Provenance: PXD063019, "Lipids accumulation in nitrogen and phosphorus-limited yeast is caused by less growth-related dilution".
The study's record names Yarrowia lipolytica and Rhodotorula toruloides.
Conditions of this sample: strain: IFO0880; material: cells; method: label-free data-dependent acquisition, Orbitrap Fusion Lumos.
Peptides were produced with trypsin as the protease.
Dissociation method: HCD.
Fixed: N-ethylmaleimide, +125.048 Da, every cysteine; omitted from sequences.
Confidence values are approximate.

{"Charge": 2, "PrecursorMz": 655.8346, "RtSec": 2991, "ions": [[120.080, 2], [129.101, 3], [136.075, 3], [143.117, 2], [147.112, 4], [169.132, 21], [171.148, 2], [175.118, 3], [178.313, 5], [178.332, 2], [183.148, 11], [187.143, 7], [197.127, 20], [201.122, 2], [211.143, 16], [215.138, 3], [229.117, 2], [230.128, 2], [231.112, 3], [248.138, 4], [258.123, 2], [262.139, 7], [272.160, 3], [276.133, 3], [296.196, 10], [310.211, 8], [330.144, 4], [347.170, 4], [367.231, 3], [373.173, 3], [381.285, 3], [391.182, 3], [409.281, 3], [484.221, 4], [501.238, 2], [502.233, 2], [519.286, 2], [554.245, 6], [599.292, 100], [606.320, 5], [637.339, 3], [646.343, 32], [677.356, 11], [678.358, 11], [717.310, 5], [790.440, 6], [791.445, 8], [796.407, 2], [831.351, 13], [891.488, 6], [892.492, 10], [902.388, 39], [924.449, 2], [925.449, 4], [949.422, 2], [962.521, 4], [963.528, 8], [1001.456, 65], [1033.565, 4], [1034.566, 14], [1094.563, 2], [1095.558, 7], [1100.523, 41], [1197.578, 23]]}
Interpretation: IPVVANYYEDK [likely, 65%]; else LPVVANYYEDK [unlikely, 35%]
Identified fragments (best match): 129.101: y1-H2O, 136.075: Imm-Y, 147.112: y1, 169.132: internal PV-CO, 183.148: a2, 197.127: internal PV, 211.143: b2, 262.139: y2, 296.196: internal PVV, 310.211: b3, 367.231: internal PVVA, 373.173: y3-H2O, 381.285: a4, 391.182: y3, 409.281: b4, 554.245: y4, 599.292: y10++, 717.310: y5, 831.351: y6, 902.388: y7, 1001.456: y8, 1100.523: y9, 1197.578: y10
Probably co-isolated: QFAATIASSVSAR (2+, m/z 654.85): 175.118: y1, 276.133: b2, 347.170: b3, 519.286: y5, 606.320: y6, 677.356: y7, 790.440: y8, 891.488: y9, 962.521: y10, 1033.565: y11